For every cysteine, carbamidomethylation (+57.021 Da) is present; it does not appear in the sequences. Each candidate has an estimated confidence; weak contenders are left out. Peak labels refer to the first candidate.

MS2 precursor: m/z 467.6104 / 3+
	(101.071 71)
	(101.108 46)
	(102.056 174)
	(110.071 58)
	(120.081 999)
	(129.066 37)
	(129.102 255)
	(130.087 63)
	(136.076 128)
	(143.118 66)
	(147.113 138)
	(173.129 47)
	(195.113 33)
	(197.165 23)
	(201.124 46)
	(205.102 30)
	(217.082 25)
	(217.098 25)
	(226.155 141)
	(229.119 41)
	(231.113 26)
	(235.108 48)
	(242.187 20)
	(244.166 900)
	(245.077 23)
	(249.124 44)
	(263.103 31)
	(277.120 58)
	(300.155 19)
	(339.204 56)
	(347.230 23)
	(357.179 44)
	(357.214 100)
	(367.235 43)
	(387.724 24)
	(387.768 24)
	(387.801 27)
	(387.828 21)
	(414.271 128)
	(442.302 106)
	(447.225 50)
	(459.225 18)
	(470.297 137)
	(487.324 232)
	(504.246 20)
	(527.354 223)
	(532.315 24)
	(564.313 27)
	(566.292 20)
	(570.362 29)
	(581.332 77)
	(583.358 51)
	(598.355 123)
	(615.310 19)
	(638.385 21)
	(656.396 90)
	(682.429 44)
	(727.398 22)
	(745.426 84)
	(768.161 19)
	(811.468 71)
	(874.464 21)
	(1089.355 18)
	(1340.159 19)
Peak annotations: {"y(1) +K": 147.113, "y(2) +P": 244.166, "y(4) +GI": 414.271, "y(5) +L": 527.354, "y(6) +E": 656.396, "b(2) +KI": 242.187, "b(3) +D": 357.214, "b(4) +L": 470.297, "b(5) +Q": 598.355, "b(6) +F": 745.426, "b(7) +E": 874.464, "y(1)-H2O": 129.102, "y(1)-NH3": 130.087, "y(2)-H2O": 226.155, "y(6)-H2O": 638.385, "b(3)-H2O": 339.204, "b(5)-NH3": 581.332, "a(1)": 101.108, "a(4)": 442.302, "a(5)": 570.362, "int ID-CO": 201.124, "int ID": 229.119, "int FE-CO": 249.124, "int FE": 277.120, "int ELG": 300.155, "int DLQ": 357.179, "int FELG": 447.225, "int DLQF": 504.246, "imm. Q": 101.071, "imm. E": 102.056, "imm. F": 120.081}
Call: KIDLQFELGIPK - almost certain
Elemental formula: C66H109N15O18
Intensity explained: 76%
Bonds covered: 9 of 11
Protein match: Adenosine deaminase (FUT82_15755, A0A0B7GX90)
Protein positions: 119-130
Further peaks fit a co-eluting peptide: FDETVEVHVSLK/3 at m/z 468.25, with b(2) 263.103, y(3) 347.230, y(5) 583.358, y(6) 682.429, y(7) 811.468

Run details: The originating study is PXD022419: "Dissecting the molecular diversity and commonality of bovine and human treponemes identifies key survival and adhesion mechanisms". Digestion was done with trypsin. Measurements were performed with Q Exactive as the instrument.